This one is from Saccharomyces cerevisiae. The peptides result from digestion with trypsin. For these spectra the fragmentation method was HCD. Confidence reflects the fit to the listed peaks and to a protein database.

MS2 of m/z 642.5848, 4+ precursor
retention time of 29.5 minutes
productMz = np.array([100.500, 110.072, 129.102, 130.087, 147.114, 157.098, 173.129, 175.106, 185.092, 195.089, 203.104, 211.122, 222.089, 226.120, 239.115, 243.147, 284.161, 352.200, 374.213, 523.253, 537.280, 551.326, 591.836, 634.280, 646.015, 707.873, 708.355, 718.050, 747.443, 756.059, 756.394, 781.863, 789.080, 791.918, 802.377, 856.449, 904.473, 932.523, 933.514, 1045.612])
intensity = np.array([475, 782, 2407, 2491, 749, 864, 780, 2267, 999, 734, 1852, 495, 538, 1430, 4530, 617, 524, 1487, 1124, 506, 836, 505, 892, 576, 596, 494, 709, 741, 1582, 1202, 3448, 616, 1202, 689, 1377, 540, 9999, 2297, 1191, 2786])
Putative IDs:
1) TTVDTNKPQAPIILRDEEGDGAAR 90%
Formula: C107H179N33O40 | Error: +4.4 ppm | Matched intensity: 47% | Cleavages seen: 8 of 23 | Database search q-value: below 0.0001 | Source protein: Mitochondrial fusion and transport protein UGO1 (UGO1, Q03327) | Residues: 150-173 | Organism: Saccharomyces cerevisiae | Residues the ladder does not order: D4-N6, P8-Q9, I12-D20, G21-R24
Peaks accounted for:
904.47  y17^2+
756.39  y14^2+
175.11  a2
203.10  b2
226.12  PQ internal
756.06  y21^3+
789.08  y22^3+
374.21  y4
185.09  b2-H2O
791.92  y15^2+
243.15  NK internal
646.02  y18^3+
856.45  prec^3+
284.16  b3-H2O
707.87  y13^2+